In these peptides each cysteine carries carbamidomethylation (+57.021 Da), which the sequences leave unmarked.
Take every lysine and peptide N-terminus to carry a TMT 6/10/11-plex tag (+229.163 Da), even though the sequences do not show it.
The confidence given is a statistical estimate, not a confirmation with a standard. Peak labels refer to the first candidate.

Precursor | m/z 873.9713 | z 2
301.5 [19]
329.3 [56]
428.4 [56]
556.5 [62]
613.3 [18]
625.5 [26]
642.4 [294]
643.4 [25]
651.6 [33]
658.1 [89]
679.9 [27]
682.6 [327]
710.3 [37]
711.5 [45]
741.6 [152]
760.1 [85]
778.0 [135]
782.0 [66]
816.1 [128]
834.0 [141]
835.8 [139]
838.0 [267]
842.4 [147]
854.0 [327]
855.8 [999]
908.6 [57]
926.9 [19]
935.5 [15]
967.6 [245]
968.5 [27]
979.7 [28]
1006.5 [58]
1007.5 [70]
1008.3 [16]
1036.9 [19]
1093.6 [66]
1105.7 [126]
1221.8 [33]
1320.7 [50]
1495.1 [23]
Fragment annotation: {"682.6": "b5-H3PO4", "642.4": "y6", "967.6": "y9", "741.6": "y7", "1105.7": "b8", "1093.6": "y11-H3PO4", "556.5": "b3", "1006.5": "b7", "908.6": "b7-H3PO4", "329.3": "b1", "428.4": "b2", "1320.7": "y13-H3PO4", "651.6": "y12-H2O 2+", "1221.8": "y12-H3PO4", "968.5": "y9 13C", "625.5": "y6-NH3", "643.4": "y6 13C"}
Proposed peptide: VVQGS[Phospho]PEVPGITVR
Assignment confidence: 0.99
Modifications: phosphorylation on S5
Formula: C71[13C]4H129N19[15N]O25P
Monoisotopic mass: 1745.9280 Da
Backbone bonds with an ion: 6 of 13
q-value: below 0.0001
Species: Homo sapiens

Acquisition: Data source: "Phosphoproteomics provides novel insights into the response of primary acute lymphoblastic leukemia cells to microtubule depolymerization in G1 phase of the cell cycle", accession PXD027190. Species sampled: Homo sapiens. Conditions of this sample: strain: ALL-5 primary acute lymphoblastic leukemia cells; material: cells (G1 phase, elutriated); health: acute lymphoblastic leukemia; medium: Iscove's Modified Dulbecco's Medium with supplements; extract: phosphopeptide enriched (TiO2 and Fe-NTA). Digestion: trypsin. For these measurements the instrument was Orbitrap Fusion Lumos. Fragment masses are of low resolution, good to about 0.5 m/z.